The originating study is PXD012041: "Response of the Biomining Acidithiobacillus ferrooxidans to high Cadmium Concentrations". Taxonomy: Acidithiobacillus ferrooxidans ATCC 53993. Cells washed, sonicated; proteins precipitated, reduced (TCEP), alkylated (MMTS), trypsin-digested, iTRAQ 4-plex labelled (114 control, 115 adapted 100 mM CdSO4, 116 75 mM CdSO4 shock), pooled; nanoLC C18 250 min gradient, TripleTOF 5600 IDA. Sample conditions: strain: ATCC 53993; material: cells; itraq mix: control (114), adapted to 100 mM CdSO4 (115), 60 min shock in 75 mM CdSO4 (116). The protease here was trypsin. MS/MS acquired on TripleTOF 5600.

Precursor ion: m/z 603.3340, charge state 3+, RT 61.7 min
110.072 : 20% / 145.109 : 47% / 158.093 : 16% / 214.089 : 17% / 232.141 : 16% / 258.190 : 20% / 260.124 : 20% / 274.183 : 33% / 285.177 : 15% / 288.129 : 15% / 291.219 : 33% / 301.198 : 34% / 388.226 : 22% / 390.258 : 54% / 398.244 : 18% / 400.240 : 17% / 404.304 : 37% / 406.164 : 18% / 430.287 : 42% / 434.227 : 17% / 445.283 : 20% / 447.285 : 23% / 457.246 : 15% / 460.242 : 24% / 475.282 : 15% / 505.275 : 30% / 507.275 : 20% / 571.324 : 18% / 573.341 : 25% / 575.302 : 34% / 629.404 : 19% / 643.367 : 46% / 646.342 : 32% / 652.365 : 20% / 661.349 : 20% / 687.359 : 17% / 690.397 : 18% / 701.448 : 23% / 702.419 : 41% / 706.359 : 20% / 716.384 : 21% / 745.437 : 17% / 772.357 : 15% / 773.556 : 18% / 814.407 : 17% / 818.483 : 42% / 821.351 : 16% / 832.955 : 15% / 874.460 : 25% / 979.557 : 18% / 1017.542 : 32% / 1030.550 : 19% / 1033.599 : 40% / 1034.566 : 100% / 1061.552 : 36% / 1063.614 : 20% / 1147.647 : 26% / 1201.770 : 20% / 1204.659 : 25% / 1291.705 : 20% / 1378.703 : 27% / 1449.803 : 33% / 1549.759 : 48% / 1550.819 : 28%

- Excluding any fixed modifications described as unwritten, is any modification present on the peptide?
  Yes, it is modified: an iTRAQ 4-plex tag on the N-terminus and an iTRAQ 4-plex tag on K13.

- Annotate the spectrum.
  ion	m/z
tag ion	145.109
y1-NH3	158.093
b1	258.190
int(TAS)	260.124
y2-NH3	430.287
y10 2+	646.342
y12-H2O 2+	716.384
y5	818.483
y7-NH3	1017.542
y7	1034.566
y8	1147.647
y9	1204.659
y10	1291.705
y11	1378.703
y13	1550.819

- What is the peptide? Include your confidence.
  [iTRAQ4plex]-ITASSGLSEEEIK[iTRAQ4plex]R
Match confidence: secure, 99%

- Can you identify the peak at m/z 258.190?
  The peak at m/z 258.190 comes from b1, that is, the first residue (I), charge 1+.